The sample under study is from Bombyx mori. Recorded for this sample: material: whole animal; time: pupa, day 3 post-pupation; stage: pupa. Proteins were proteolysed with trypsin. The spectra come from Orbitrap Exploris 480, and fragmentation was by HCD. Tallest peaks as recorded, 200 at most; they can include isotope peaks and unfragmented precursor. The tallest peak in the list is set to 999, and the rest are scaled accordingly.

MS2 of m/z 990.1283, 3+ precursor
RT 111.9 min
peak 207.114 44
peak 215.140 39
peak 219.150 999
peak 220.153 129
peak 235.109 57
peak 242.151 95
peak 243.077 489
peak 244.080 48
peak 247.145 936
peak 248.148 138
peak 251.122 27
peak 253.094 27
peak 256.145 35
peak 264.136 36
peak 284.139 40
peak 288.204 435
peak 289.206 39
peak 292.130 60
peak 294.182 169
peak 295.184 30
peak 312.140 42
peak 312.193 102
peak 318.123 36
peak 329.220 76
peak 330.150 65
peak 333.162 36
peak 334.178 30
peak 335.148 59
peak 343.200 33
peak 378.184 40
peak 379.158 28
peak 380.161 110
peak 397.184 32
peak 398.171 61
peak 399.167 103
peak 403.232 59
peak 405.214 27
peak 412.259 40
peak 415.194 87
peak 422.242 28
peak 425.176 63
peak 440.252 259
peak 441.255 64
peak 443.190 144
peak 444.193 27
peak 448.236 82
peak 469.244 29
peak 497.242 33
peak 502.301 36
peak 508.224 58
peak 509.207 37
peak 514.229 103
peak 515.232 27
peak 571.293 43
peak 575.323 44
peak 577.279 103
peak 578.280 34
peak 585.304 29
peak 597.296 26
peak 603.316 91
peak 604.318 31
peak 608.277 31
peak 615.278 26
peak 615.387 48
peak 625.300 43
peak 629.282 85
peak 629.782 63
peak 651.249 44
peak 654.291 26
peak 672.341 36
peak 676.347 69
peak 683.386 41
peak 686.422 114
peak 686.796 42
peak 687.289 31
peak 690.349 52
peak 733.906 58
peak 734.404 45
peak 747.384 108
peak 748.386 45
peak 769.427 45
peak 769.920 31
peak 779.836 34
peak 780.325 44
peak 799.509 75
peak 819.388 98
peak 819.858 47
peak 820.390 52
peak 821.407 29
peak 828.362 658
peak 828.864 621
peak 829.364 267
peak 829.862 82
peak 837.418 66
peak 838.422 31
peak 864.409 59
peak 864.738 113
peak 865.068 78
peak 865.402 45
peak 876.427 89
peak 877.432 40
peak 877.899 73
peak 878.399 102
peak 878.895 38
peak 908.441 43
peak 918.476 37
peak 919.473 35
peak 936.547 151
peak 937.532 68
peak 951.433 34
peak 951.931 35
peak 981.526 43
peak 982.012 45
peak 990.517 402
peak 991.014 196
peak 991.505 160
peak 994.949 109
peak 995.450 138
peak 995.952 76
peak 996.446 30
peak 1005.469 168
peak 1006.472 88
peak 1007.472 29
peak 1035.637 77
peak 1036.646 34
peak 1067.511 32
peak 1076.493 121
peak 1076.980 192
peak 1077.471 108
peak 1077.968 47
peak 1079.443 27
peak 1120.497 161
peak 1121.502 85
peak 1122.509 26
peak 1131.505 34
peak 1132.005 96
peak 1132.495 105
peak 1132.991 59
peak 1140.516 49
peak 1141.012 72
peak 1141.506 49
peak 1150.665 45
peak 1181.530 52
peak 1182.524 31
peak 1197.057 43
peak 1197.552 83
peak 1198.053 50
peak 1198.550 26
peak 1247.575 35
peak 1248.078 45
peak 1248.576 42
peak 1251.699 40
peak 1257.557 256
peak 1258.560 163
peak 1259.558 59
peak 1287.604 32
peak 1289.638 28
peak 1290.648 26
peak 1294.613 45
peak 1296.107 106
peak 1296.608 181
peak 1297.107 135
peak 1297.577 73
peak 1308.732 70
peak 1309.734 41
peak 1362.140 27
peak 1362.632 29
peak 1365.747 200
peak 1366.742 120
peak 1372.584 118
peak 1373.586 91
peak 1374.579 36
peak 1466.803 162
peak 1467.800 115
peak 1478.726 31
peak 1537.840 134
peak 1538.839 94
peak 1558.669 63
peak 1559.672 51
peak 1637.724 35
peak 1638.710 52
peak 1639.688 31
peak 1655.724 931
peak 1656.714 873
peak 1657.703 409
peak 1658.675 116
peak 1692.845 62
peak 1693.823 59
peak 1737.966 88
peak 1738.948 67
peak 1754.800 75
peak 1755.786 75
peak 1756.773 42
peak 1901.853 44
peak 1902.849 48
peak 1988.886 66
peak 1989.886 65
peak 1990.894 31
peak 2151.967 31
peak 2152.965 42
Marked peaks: a2+ (219.150); b2+ (247.145); y13+ (1655.724); y13+ 13C (1656.714); y13++ (828.362); y13++ 13C (828.864); y13++ 13C2 (829.364); int(PTLQ) (440.252); y10+ (1257.557); y21++ 13C (1296.608); int(PTL-H2O) (294.182); y8+ (1005.469); y10+ 13C (1258.560); y9+ (1120.497); b2+ 13C (248.148); y16++ 13C (995.450); y21++ 13C2 (1297.107); a2+ 13C (220.153); y11+ (1372.584); y21+++ 13C (864.738); int(YSF-H2O) (380.161); y16++ (994.949); y6+ (747.384); y21++ (1296.107); y4+ (577.279); int(PWD) (399.167); y14++ 13C (878.399); int(PTL) (312.193); y18-NH3++ (1132.005); int(LQ) (242.151); int(PTLQY) (603.316); y11+ 13C (1373.586); y7+ (876.427); y8+ 13C (1006.472); y10++ (629.282); y9+ 13C (1121.502); y19++ 13C (1197.552); y3+ (448.236); y13++ 13C3 (829.862); y21+++ 13C2 (865.068); y16++ 13C2 (995.952); y14+ (1754.800); y14++ (877.899); y18++ 13C (1141.012); y5+ (676.347); y16+ (1988.886); y16+ 13C (1989.886); int(MPT) (330.150); int(PTLQ) 13C (441.255); y12+ (1558.669); y10++ 13C (629.782); int(YSF) (398.171); int(QY) (292.130); y21+++ (864.409); y2+ (335.148); y10+ 13C2 (1259.558); b14-H2O+ (1693.823); int(SF) (235.109); int(PTLQYS) (690.349); y12+ 13C (1559.672); y19++ 13C2 (1198.053); y18++ 13C2 (1141.506); y18++ (1140.516); y15+ 13C (1902.849); y13-NH3++ (819.858); y20++ 13C (1248.078); y21+++ 13C3 (865.402); y6+ 13C (748.386); int(SF-CO) (207.114); y15+ (1901.853); y19++ (1197.057); y11++ (686.796); y20++ 13C2 (1248.576); int(MPT-H2O) (312.140); y17+ 13C (2152.965); int(PW) (284.139); b3+ (378.184); y7+ 13C (877.432); int(TL) (215.140); y14++ 13C2 (878.895); y2-NH3+ (318.123); y11+ 13C2 (1374.579); int(QY-CO) (264.136); int(PW-CO) (256.145); y20++ (1247.575); y15++ 13C (951.931); y12++ (779.836); y18-H2O++ (1131.505); y15++ (951.433); y4+ 13C (578.280); int(YSFV) (497.242); int(TLQ) (343.200); y17+ (2151.967); y16+ 13C2 (1990.894); int(PTLQY) 13C (604.318); y16++ 13C3 (996.446); int(PTL-H2O) 13C (295.184); int(SFV) (334.178); y8+ 13C2 (1007.472); int(LQY) (405.214); int(DH) (253.094); y9+ 13C2 (1122.509); y19++ 13C3 (1198.550)
Potential peptides:
- VFMPTLQYSFVPWDHDEEAVEIC(cam)R (prob. 99%)
Molecular formula: C135H194N32O40S2
Theoretical neutral mass: 2967.3572 Da
Cleavages seen: 21 of 23
Precursor neutral mass: 2967.363 Da
Cleavage: one end was not made by the enzyme